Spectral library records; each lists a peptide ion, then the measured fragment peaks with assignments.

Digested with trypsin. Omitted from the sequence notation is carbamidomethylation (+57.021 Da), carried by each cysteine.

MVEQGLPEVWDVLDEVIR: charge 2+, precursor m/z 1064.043
101.071; 2 imm. Q | 120.081; 8
129.102; 4 | 136.076; 7
147.113; 2 | 175.119; 9 y1
186.087; 2 int(QG) | 197.128; 2
201.123; 4 int(VE-CO) | 203.121; 10 a2
227.103; 4 int(PE) | 229.118; 4 int(VE)
231.116; 10 b2 | 234.123; 6
240.098; 5 int(EQ-H2O) | 258.108; 5 int(EQ)
262.118; 6 | 288.202; 2 y2
297.120; 9 int(EQG-H2O) | 299.172; 7 int(QGL)
302.153; 4 | 303.325; 5
315.129; 7 int(EQG) | 326.170; 5 int(PEV)
337.186; 4 | 357.175; 2 int(VEQ)
360.157; 7 b3 | 375.202; 11
382.208; 5 | 400.219; 4
410.203; 5 | 413.184; 5
428.216; 2 int(EQGL) | 442.193; 4
482.259; 2 | 484.256; 2
499.287; 2 y4-NH3 | 512.252; 2 int(PEVW)
516.315; 13 y4 | 527.228; 2 b5-H2O
527.278; 3 | 528.211; 2 b5-NH3
545.238; 11 b5 | 559.255; 4
613.300; 4 | 627.277; 2 int(PEVWD)
630.326; 9 a6 | 658.325; 4 b6
744.422; 2 y6 | 777.425; 2
822.405; 4 | 843.491; 13 y7
958.520; 9 y8 | 969.472; 2
1094.575; 4 | 1144.598; 21 y9
1243.675; 7 y10 | 1352.176; 2
1352.684; 6 | 1372.720; 2 y11
1408.726; 4 | 1469.761; 100 y12
1582.843; 2 y13 | 1639.870; 7 y14
Confidence: very high, 99%

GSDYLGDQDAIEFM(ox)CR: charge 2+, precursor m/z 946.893
120.080; 3 imm. F | 129.102; 9
136.075; 39 imm. Y | 147.113; 3
166.061; 2 | 175.118; 10 y1
209.103; 19 | 215.139; 3
239.174; 2 | 242.077; 18 b3-H2O
244.092; 3 int(DQ) | 249.159; 8 int(YL-CO)
251.102; 10 int(DY-CO) | 258.108; 2
260.087; 22 b3 | 262.151; 2
277.154; 7 int(YL) | 279.097; 3 int(DY)
286.140; 3 int(LGD) | 303.350; 9
308.171; 12 | 328.149; 8
335.149; 10 y2 | 341.520; 2
344.247; 2 | 373.169; 3
377.144; 4 | 379.208; 4
395.156; 32 a4 | 423.150; 13 b4
449.166; 2 | 463.216; 3
466.189; 15 | 474.245; 2
490.229; 4 | 491.212; 8
492.292; 3 | 508.239; 21 a5
536.234; 7 b5 | 617.359; 2
629.252; 31 y4 | 666.232; 4
708.651; 4 | 758.294; 40 y5
824.890; 12 | 835.378; 2
871.376; 22 y6 | 882.417; 3
916.510; 2 | 938.419; 2
942.416; 33 y7 | 1057.440; 32 y8
1074.572; 3 | 1152.558; 2
1168.474; 10 y9-NH3 | 1174.557; 2
1185.499; 26 y9 | 1266.620; 8
1300.521; 18 y10 | 1339.530; 3 y11-H2O
1357.548; 100 y11 | 1470.634; 19 y12
Confidence: very high, 99%

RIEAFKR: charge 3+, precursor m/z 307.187
102.055; 21 imm. E | 103.054; 2
110.071; 17 | 112.087; 8 imm. R-NH3
115.087; 2 | 116.071; 2
120.081; 100 imm. F | 121.603; 2
129.102; 53 | 130.050; 5
130.086; 8 | 136.076; 22
143.597; 7 y2-NH3 2+ | 147.113; 10
155.081; 2 | 157.108; 13 y1-H2O
158.092; 6 y1-NH3 | 169.133; 8
174.135; 10 | 175.119; 76 y1
183.149; 7 | 186.123; 4
191.118; 12 b3-H2O 2+ | 195.087; 10
200.121; 3 b3 2+ | 211.144; 3
216.815; 12 | 217.131; 3 y3-NH3 2+
225.171; 9 | 225.644; 18 y3 2+
242.197; 25 a2 | 253.165; 3 b2-NH3
261.163; 19 y4 2+ | 269.160; 2
270.192; 66 b2 | 274.186; 4
276.145; 3 | 276.169; 3 int(FK)
286.187; 15 y2-NH3 | 287.504; 2
290.161; 7 | 301.183; 7 parent-H2O 3+
301.515; 9 parent-NH3 3+ | 303.213; 86 y2
316.679; 9 y5-H2O 2+ | 324.146; 3
354.212; 4 | 361.718; 3
371.240; 38 a3 | 381.225; 7 b3-H2O
399.234; 97 b3 | 424.265; 6
433.255; 6 y3-NH3 | 442.277; 19 a4
450.281; 60 y3 | 452.262; 7 b4-H2O
460.266; 2 | 470.272; 47 b4
504.291; 3 y4-NH3 | 521.319; 28 y4
531.301; 2 | 589.344; 3 a5
617.340; 6 b5 | 650.361; 9 y5
Confidence: very high, 99%

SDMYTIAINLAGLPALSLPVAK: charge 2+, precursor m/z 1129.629
120.081; 21 | 129.102; 13 y1-H2O
136.075; 20 imm. Y | 147.112; 14 y1
159.091; 5 | 169.133; 10 int(PV-CO)
175.118; 14 | 183.149; 13 int(LP-CO)
197.128; 10 int(PV) | 201.123; 10 y2-NH3
211.143; 11 int(LP) | 218.150; 18 y2
228.134; 10 int(IN) | 235.107; 4
268.164; 15 int(GLP) | 282.180; 10 int(LPA)
299.170; 5 int(AIN) | 334.105; 14 b3
351.201; 11 | 378.147; 10
399.185; 4 | 414.270; 100 y4
464.286; 5 | 482.296; 5 int(PALSL)
494.296; 8 | 527.353; 17 y5
530.225; 5 | 580.205; 19 b5-H2O
598.214; 13 b5 | 608.316; 5
614.385; 29 y6 | 620.338; 4
623.337; 11 | 630.322; 9
651.243; 5 | 693.290; 16 b6-H2O
711.300; 8 b6 | 727.469; 9 y7
738.362; 13 | 764.324; 28 b7-H2O
782.338; 19 b7 | 877.408; 5 b8-H2O
895.559; 100 y9 | 962.482; 4
979.496; 11 | 994.476; 9
1008.640; 5 y10 | 1065.665; 54 y11
1094.501; 10 | 1122.546; 5 b10
1123.551; 5 b10 M+1 | 1136.699; 43 y12
1149.616; 25 | 1207.585; 9
1220.642; 12 | 1249.784; 13 y13
1277.666; 25 | 1348.711; 20
1363.830; 39 y14 | 1463.739; 16
1476.912; 15 y15 | 1547.948; 18 y16
1548.944; 19 y16 M+1 | 1610.805; 24
Confidence: very high, 99%

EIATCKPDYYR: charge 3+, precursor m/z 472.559
101.071; 3 | 102.055; 5 a1
110.071; 17 | 119.082; 7
120.081; 4 | 129.066; 7
129.102; 43 | 130.086; 8
133.043; 12 imm. C(cam) | 136.076; 9 imm. Y
141.066; 5 | 145.097; 8 int(AT-CO)
147.113; 13 | 155.081; 4 int(AT-H2O)
155.093; 3 | 173.092; 5 int(AT)
173.128; 16 | 175.119; 15 y1
183.113; 3 | 196.144; 6
197.128; 43 | 199.180; 4
201.123; 9 | 214.155; 7
215.139; 31 a2 | 215.439; 8
225.123; 9 b2-H2O | 227.048; 3
228.134; 3 | 243.134; 5 b2
244.165; 4 | 248.161; 4
262.085; 10 int(TC) | 266.124; 5
271.122; 11 | 272.069; 3
272.106; 10 | 289.132; 12 int(CK)
315.111; 7 | 319.197; 3
338.182; 4 y2 | 357.166; 4 y5 2+
412.700; 3 y6-NH3 2+ | 421.213; 8 y6 2+
461.271; 10 | 463.769; 12
501.246; 25 y3 | 501.730; 7
517.273; 7 | 551.752; 11 y8 2+
556.746; 4 | 578.264; 5 y9-H2O 2+
578.767; 5 y9-H2O 2+ M+1 | 587.271; 12 y9 2+
590.313; 12 | 616.273; 9 y4
630.356; 4 | 678.415; 3
703.398; 16 | 713.324; 100 y5
743.438; 6 | 832.431; 3
841.419; 14 y6 | 1001.447; 4 y7
Confidence: very high, 99%

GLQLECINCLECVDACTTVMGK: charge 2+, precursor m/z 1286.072
101.071; 25 imm. Q | 129.102; 21 y1-H2O
130.086; 11 y1-NH3 | 133.043; 10 imm. C(cam)
143.118; 18 a2 | 147.112; 15 y1
171.113; 23 b2 | 175.119; 15
186.124; 8 y2-H2O | 204.134; 50 y2
214.154; 8 int(LQ-CO) | 215.300; 11
215.313; 13 | 242.149; 23 int(LQ)
258.144; 8 | 290.080; 7 int(EC)
299.171; 100 b3 | 335.174; 86 y3
354.166; 9 | 367.233; 10
371.192; 21 int(QLE) | 388.164; 13 int(CIN)
403.165; 21 int(LEC) | 411.187; 10
412.255; 29 b4 | 428.213; 9
434.242; 35 y4 | 456.291; 9
464.249; 14 | 496.275; 11
513.304; 12 a5 | 517.206; 9 int(ECIN)
535.289; 31 y5 | 541.296; 27 b5
609.359; 9 | 621.278; 9
629.322; 14 | 636.336; 38 y6
683.314; 9 b6-H2O | 701.326; 28 b6
790.318; 10 | 796.367; 38 y7
814.411; 23 b7 | 867.404; 52 y8
906.409; 11 | 928.455; 8 b8
982.431; 66 y9 | 1030.540; 10
1071.462; 11 b9-NH3 | 1081.498; 23 y10
1088.484; 10 b9 | 1241.526; 51 y11
1277.130; 11 | 1352.555; 9 y12-H2O
1370.570; 54 y12 | 1405.714; 11
1483.660; 26 y13 | 1552.777; 12
1643.684; 24 y14 | 1665.873; 9
1757.729; 40 y15 | 1821.959; 8
1870.812; 11 y16 | 2030.832; 10 y17
Confidence: very high, 99%